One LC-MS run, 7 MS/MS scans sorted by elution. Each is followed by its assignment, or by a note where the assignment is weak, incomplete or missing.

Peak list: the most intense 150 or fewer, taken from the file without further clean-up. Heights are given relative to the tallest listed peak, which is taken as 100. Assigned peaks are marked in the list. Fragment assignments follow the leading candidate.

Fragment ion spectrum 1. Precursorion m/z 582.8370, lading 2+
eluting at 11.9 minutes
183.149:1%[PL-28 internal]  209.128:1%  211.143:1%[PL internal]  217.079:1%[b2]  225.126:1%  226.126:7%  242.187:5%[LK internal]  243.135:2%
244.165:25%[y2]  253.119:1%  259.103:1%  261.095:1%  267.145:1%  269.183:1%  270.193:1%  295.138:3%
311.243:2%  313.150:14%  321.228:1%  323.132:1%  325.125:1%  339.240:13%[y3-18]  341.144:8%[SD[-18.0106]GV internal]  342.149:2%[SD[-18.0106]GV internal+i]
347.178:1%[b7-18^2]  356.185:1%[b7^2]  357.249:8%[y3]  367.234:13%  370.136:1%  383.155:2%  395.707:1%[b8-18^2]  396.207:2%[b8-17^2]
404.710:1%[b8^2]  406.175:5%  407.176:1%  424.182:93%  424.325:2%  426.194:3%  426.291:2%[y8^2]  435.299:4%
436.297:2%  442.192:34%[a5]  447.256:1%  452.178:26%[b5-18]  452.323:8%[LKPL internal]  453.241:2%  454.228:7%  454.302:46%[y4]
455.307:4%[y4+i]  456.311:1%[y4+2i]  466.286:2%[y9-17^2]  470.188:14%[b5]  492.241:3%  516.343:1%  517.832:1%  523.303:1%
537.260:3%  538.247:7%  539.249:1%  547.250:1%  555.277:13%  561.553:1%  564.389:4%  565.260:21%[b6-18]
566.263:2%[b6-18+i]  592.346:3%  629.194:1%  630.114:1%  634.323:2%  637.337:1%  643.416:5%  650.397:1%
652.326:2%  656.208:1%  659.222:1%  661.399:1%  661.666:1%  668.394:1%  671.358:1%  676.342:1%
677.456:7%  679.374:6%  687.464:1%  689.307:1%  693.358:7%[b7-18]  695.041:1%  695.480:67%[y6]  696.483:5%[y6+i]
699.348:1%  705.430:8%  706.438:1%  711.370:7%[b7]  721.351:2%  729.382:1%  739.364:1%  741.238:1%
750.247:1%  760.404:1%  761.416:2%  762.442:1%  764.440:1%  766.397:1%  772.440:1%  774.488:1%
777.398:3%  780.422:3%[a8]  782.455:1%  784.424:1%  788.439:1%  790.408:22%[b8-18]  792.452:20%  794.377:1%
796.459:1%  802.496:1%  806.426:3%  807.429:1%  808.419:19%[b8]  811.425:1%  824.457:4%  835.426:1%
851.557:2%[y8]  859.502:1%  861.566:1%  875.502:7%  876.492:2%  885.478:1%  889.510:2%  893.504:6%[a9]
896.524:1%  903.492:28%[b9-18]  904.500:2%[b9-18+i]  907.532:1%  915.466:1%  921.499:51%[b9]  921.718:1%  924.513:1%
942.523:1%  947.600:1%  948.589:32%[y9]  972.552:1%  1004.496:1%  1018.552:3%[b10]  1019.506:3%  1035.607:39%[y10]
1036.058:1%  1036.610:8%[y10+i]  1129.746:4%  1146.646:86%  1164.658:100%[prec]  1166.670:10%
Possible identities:
- ESD[-18.0106]GVLKPLPK | probable, 85%
- ES[-18.0106]DGVLKPLPK | unlikely, 5%
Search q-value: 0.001

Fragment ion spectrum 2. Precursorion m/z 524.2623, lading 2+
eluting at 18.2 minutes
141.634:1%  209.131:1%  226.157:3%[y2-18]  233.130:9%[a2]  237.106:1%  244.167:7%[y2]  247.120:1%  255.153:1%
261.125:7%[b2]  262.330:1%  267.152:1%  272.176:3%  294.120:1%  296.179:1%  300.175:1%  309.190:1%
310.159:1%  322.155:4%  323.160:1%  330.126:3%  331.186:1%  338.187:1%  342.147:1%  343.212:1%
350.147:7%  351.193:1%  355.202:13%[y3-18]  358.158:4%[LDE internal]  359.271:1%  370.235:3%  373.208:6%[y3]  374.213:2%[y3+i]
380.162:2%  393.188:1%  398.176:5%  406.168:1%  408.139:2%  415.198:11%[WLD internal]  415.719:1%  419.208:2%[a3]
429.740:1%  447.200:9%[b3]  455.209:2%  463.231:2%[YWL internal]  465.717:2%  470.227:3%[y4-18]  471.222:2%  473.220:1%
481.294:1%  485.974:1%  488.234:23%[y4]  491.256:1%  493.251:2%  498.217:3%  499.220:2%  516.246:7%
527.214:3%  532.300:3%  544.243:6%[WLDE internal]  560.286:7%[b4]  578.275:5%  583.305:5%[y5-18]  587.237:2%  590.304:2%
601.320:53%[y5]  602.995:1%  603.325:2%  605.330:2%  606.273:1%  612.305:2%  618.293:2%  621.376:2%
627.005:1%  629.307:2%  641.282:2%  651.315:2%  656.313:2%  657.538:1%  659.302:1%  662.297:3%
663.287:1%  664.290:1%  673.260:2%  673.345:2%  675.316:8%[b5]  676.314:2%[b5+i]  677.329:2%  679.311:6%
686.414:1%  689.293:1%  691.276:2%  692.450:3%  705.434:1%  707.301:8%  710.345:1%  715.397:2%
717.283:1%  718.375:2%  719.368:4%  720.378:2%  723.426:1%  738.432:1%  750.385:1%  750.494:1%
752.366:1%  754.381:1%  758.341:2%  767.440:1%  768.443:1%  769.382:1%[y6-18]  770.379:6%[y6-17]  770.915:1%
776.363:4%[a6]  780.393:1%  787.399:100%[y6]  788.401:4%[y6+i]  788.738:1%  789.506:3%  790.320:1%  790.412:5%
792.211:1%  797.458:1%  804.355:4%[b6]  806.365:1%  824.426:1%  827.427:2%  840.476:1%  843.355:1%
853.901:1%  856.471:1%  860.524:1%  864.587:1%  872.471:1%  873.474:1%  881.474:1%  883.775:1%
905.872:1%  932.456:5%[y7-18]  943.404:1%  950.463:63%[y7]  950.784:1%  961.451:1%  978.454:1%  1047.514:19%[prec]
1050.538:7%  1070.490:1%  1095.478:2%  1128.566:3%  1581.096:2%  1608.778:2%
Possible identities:
- PYWLDEPK | confident, 99%
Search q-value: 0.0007

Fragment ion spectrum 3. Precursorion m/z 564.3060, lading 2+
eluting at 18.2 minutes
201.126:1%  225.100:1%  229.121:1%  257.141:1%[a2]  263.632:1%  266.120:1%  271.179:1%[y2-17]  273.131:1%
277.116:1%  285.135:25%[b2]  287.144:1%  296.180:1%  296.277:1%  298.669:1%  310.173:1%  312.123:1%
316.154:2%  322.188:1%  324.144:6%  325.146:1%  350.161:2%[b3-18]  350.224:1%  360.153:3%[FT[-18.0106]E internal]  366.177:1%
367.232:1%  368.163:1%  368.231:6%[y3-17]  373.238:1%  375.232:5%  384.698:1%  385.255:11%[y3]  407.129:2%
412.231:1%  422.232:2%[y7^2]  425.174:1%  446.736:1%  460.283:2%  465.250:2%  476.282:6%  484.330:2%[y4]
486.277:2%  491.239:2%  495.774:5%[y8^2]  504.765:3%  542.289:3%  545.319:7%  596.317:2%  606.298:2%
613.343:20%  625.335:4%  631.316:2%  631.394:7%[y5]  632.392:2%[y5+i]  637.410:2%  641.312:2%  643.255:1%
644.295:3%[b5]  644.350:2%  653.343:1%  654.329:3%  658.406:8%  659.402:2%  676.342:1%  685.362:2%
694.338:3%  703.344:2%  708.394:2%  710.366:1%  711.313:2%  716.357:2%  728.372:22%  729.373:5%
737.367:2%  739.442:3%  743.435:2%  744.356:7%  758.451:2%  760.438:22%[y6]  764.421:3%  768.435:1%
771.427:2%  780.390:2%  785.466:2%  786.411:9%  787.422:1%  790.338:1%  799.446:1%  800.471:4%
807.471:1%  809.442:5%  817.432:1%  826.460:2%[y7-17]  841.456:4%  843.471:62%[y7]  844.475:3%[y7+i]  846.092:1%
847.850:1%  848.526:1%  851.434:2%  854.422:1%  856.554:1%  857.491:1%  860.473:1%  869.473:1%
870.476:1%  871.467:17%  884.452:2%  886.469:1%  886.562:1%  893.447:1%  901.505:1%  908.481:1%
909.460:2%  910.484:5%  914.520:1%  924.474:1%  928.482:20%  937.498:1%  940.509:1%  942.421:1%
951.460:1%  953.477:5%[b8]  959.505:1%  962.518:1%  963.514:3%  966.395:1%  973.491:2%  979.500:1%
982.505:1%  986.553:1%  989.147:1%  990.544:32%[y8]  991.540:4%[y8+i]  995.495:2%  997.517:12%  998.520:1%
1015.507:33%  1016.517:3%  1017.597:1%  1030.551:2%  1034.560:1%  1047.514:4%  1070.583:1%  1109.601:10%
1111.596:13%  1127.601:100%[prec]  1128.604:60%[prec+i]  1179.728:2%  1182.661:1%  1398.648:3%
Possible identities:
- HFT[-18.0106]EFVPLR | probable, 90%
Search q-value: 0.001

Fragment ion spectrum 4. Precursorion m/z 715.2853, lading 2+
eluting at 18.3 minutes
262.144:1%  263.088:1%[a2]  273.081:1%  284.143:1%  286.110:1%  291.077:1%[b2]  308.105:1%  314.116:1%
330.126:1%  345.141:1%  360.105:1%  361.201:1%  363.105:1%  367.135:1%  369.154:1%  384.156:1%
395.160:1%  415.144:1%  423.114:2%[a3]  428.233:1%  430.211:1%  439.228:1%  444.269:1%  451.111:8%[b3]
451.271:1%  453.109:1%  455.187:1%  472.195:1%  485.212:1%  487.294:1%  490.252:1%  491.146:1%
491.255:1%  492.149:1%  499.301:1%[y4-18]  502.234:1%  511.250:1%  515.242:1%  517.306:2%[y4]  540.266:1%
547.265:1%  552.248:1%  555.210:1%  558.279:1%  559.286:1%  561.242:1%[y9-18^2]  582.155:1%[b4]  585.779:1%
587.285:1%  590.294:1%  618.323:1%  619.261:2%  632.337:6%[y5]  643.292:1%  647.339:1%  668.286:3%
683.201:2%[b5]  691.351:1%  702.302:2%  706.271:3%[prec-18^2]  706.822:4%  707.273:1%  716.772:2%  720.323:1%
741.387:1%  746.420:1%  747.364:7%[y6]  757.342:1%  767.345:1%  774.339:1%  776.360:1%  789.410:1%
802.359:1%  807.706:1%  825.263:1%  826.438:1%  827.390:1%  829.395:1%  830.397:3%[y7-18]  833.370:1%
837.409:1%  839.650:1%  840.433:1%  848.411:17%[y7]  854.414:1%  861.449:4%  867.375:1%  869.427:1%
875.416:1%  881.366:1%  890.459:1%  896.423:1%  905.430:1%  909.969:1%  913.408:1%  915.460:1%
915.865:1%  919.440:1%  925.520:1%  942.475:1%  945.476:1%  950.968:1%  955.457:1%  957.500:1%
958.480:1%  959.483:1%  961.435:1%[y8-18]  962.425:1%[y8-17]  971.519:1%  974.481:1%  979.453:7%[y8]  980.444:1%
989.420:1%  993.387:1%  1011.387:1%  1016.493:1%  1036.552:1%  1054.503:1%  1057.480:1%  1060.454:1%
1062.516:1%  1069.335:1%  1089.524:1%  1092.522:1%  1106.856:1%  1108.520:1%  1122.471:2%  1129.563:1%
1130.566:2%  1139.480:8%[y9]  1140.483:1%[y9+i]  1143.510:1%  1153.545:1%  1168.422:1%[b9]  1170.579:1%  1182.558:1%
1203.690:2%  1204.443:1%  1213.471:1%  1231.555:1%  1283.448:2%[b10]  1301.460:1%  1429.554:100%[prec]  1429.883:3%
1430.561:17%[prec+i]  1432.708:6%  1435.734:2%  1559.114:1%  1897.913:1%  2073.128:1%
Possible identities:
- C[+39.9949]FC[+57.0215]MTDDRVDK | likely, 75%
- other | unlikely, 25%

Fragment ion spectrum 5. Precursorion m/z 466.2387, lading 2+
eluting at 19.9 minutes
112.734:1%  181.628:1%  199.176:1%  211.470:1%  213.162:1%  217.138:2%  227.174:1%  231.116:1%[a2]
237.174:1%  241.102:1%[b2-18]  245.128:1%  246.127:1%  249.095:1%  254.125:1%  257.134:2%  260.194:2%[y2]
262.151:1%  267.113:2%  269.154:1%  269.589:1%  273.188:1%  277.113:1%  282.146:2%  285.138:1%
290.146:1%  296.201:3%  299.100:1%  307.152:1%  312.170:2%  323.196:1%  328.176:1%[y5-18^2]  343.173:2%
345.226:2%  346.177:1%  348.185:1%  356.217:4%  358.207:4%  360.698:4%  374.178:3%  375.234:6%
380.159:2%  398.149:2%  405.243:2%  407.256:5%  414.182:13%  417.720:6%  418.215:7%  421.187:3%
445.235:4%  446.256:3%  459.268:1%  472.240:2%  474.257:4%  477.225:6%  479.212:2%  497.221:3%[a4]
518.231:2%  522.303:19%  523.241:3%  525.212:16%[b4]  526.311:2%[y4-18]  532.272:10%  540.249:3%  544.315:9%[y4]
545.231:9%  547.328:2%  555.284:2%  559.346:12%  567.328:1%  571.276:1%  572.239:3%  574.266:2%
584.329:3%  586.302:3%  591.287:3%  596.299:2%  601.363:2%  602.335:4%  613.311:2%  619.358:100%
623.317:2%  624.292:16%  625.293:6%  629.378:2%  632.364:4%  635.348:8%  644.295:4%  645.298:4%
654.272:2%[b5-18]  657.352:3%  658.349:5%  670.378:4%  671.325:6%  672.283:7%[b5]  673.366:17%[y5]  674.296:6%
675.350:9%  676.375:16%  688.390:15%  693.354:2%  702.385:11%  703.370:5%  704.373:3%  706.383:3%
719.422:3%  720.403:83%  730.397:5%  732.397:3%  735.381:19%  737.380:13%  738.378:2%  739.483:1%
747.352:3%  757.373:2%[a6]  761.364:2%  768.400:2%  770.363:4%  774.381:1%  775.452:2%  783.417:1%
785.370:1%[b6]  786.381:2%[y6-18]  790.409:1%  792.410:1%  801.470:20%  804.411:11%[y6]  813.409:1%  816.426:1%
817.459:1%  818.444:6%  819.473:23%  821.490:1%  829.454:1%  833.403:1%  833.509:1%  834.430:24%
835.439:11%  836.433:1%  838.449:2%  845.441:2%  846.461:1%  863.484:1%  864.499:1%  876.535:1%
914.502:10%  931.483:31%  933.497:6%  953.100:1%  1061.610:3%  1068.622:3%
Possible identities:
- [+27.9949]-VMEHFIK | possible, 40%
- other | possible, 60%

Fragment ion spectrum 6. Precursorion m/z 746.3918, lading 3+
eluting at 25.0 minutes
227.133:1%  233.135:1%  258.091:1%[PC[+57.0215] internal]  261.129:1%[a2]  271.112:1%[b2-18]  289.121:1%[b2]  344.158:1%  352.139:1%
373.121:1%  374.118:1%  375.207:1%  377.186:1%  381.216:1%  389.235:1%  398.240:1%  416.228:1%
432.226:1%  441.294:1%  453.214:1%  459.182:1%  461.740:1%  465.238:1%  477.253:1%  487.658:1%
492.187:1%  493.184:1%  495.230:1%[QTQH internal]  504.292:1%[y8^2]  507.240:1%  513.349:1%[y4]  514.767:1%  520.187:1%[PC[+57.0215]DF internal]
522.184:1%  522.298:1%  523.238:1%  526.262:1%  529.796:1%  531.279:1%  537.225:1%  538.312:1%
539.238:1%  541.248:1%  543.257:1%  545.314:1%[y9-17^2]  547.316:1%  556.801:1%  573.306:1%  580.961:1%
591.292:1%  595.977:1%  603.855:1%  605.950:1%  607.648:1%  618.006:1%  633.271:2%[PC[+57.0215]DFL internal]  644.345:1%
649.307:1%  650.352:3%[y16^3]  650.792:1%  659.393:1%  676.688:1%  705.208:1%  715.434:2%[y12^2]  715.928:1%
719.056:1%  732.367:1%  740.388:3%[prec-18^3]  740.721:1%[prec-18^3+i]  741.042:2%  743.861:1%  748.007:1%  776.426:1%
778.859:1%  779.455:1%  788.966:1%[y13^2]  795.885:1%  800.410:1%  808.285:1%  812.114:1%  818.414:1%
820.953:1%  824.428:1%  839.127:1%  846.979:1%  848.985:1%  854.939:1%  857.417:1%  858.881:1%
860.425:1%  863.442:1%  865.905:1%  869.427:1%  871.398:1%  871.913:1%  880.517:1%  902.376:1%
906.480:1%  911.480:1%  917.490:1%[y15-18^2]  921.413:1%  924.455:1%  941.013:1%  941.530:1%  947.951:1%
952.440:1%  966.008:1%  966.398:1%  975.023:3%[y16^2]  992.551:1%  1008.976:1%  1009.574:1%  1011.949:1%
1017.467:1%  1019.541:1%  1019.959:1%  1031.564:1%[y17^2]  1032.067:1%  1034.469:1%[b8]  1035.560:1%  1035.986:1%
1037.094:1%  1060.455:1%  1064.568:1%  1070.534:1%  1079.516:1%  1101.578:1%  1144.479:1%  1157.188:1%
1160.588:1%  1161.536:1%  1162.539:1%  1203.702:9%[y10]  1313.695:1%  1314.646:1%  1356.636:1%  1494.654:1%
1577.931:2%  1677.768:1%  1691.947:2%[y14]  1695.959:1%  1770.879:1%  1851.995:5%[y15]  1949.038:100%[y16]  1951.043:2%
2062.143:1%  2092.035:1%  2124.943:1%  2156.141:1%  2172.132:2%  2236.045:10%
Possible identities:
- [+27.9949]-M[+15.9949]IPC[+57.0215]DFLIPVQTQHPIRK | possible, 40%
- other | possible, 60%

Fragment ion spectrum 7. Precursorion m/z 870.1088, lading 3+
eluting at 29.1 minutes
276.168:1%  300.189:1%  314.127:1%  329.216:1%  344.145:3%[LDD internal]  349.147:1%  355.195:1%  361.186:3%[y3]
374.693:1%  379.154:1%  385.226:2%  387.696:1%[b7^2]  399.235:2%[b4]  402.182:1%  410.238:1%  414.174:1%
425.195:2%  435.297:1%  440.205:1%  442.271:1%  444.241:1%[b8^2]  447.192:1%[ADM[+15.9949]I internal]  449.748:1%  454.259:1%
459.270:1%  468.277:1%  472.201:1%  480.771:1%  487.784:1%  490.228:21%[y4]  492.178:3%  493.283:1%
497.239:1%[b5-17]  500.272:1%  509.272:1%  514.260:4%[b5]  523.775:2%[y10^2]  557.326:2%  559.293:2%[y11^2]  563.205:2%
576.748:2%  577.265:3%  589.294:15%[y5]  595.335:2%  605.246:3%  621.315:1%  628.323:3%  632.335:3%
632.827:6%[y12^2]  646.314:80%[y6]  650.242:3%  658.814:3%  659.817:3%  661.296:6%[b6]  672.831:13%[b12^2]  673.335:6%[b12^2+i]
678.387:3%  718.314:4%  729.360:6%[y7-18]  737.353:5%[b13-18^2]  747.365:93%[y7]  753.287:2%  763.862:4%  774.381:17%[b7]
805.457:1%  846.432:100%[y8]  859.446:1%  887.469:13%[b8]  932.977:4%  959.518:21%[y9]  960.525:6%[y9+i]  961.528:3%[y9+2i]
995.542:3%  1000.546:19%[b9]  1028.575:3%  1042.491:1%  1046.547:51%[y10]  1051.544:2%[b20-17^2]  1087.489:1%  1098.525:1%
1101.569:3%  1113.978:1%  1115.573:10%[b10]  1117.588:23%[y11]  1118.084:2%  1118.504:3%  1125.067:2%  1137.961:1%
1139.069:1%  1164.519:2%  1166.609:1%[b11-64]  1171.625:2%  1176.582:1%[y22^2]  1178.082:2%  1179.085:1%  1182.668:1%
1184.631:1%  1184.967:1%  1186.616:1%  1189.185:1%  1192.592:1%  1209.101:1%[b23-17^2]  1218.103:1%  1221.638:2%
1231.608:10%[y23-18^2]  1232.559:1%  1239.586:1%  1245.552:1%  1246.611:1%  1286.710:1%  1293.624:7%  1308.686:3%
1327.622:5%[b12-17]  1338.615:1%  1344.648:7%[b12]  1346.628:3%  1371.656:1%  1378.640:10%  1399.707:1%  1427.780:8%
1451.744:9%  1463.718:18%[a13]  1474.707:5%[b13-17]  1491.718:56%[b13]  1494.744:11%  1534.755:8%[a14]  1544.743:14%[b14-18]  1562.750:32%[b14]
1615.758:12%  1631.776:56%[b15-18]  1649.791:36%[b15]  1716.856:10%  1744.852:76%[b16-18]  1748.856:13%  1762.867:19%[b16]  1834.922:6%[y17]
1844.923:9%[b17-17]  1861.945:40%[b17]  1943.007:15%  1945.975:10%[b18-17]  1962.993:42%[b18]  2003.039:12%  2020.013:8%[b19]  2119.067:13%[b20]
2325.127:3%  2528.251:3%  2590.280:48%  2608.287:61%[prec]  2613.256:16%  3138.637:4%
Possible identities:
- KQAADM[+15.9949]ILLDDNFASIVTGVEEGR | confident, 99%
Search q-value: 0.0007

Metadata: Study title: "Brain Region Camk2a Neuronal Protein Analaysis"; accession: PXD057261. The sample under study is from Mus musculus. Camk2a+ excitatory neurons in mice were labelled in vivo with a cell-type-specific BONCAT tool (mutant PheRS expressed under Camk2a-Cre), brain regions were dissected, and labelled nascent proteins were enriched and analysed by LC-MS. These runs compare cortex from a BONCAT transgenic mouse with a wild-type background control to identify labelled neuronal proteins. Experimental condition: extract: BONCAT-labelled protein enrichment (DBCO beads). The proteins underwent trypsin digestion. What were the spectra measured on? timsTOF Pro.